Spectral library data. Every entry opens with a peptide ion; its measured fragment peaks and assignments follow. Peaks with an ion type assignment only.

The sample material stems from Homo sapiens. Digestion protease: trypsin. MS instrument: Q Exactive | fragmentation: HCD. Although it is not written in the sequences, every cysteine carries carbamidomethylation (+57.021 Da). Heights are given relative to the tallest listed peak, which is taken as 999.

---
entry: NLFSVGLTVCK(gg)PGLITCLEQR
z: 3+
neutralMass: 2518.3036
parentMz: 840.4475
masses: [101.072, 120.081, 133.043, 143.118, 155.082, 171.113, 175.119, 199.181, 200.140, 227.176, 228.135, 233.166, 235.108, 254.150, 261.160, 268.166, 272.161, 274.122, 303.179, 358.177, 375.204, 403.177, 444.225, 462.236, 502.247, 593.818, 705.338, 806.385, 919.468, 1089.577, 1186.629, 1428.773, 1588.803]
heights: [63, 645, 86, 127, 57, 90, 152, 269, 999, 80, 477, 56, 91, 90, 71, 63, 66, 72, 127, 66, 314, 142, 127, 52, 61, 54, 78, 222, 157, 72, 737, 56, 58]
assignment: ["immonium Q", "immonium F", "immonium C(cam)", "int GL-CO", "int PG", "int GL", "y1", "int LI-CO", "a2", "int LI", "b2", "int LF-CO", "int FS", "int GLT-H2O", "int LF", "int PGL", "int GLT", "int CL", "y2", "b3-NH3", "b3", "int CK(gg)", "b4-H2O", "b4", "int VCK(gg)", "y10^2", "y5", "y6", "y7", "y9", "y10", "y11", "y12"]
Estimated probability: 90%

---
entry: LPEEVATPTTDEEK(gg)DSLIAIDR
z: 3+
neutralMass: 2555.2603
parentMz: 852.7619
masses: [102.056, 171.113, 175.119, 183.150, 199.108, 211.144, 227.103, 241.082, 259.093, 273.120, 282.145, 290.146, 300.155, 322.176, 340.187, 356.146, 403.231, 415.183, 441.236, 455.215, 469.231, 474.269, 526.253, 540.306, 544.227, 568.299, 572.821, 587.353, 627.301, 639.337, 673.272, 700.437, 722.374, 740.384, 787.470, 809.896, 815.073, 899.948, 902.498, 908.953, 959.478, 1144.637, 1273.678, 1402.719, 1517.741, 1816.901]
heights: [99, 93, 605, 299, 280, 258, 487, 55, 133, 52, 104, 429, 80, 51, 145, 632, 275, 163, 73, 329, 276, 999, 176, 159, 62, 166, 86, 470, 129, 149, 64, 187, 163, 141, 492, 53, 48, 88, 568, 431, 116, 153, 74, 48, 55, 55]
assignment: ["immonium E", "int VA", "y1", "a2", "int TP", "b2", "int PE", "int EE-H2O", "int EE", "y2-NH3", "int EVA-H2O", "y2", "int EVA", "b3-H2O", "b3", "int PEE", "y3", "int PTTD", "a4", "int PEEV", "b4", "y4", "int PEEVA", "a5", "int PTTDE", "b5", "y9^2", "y5", "int PEEVAT", "b6", "int PTTDEE", "y6", "b7-H2O", "b7", "y7", "y13^2", "y21^3", "y15-H2O^2", "y8", "y15^2", "y16^2", "y9", "y10", "y11", "y12", "y15"]
Estimated probability: 99%

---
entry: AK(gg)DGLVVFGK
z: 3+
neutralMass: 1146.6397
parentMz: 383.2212
masses: [120.081, 129.103, 130.087, 147.113, 186.124, 204.135, 225.640, 286.140, 296.171, 351.203, 415.195, 450.272, 549.340, 581.307, 599.316, 698.386]
heights: [333, 573, 307, 376, 225, 999, 67, 101, 56, 986, 59, 526, 174, 98, 186, 59]
assignment: ["immonium F", "y1-H2O", "y1-NH3", "y1", "y2-H2O", "y2", "y4^2", "int DGL", "b2-H2O", "y3", "int K(gg)DG", "y4", "y5", "b5-H2O", "b5", "b6"]
Estimated probability: 99%

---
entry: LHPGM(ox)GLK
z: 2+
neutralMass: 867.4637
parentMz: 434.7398
masses: [110.072, 129.103, 130.087, 147.113, 223.156, 251.151, 302.117, 309.669, 317.219, 346.198, 359.139, 378.198, 400.257, 457.277, 472.224, 521.276, 554.332, 618.330]
heights: [451, 205, 107, 161, 350, 999, 33, 35, 38, 45, 45, 73, 42, 47, 63, 46, 787, 462]
assignment: ["immonium H", "y1-H2O", "y1-NH3", "y1", "a2", "b2", "int PGM(ox)", "y6^2", "y3", "y7-CH4SO^2", "int PGM(ox)G", "y7^2", "y4-CH4SO", "y5-CH4SO", "int PGM(ox)GL", "y5", "y6-CH4SO", "y6"]
Estimated probability: 98%